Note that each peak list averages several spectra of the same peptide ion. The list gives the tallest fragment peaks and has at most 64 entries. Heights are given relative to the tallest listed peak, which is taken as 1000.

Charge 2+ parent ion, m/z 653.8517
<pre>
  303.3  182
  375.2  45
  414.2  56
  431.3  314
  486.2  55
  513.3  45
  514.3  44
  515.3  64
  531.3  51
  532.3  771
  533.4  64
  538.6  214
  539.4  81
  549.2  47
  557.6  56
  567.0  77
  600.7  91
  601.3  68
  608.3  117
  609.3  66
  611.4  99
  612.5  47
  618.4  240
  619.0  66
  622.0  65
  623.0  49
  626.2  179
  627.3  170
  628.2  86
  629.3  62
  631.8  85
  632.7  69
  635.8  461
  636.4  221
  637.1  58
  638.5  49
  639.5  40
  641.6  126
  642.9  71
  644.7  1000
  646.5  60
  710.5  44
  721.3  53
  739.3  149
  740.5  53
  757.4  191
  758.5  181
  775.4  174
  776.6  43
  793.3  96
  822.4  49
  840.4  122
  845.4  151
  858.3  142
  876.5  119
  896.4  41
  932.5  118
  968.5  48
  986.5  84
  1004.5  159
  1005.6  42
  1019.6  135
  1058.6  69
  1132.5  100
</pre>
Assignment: SSISSSILTQQR
Conf.: almost certain, 99%
Not ruled out: none close
Modified residues: none
Calculated monoisotopic mass: 1305.6888 Da
Bond coverage: 7 of 11
Protein: Heme A synthase-mitochondrial ferredoxin fusion protein (etp1, Q10361)
Organism: Schizosaccharomyces pombe
Residues whose order the peaks leave open: S1-I3, Q11-R12
Annotation: {"prec-H2O 2+": 644.7, "y4": 532.3, "y3": 431.3, "b8-H2O": 757.4, "y2": 303.3, "y6": 758.5, "b8": 775.4, "b10": 1004.5, "y7": 845.4, "y9": 1019.6, "b9": 876.5, "y8": 932.5, "b11 or y10": 1132.5, "b10-H2O": 986.5, "y4 13C": 533.4, "y4-NH3": 515.3, "b6-H2O": 531.3, "b6": 549.2, "b4": 375.2, "b8 13C": 776.6, "b10 13C": 1005.6}

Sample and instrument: The sample was taken from Schizosaccharomyces pombe. Method used for fragmentation: CID. Low-resolution MS/MS; allow 0.5 m/z on fragment masses.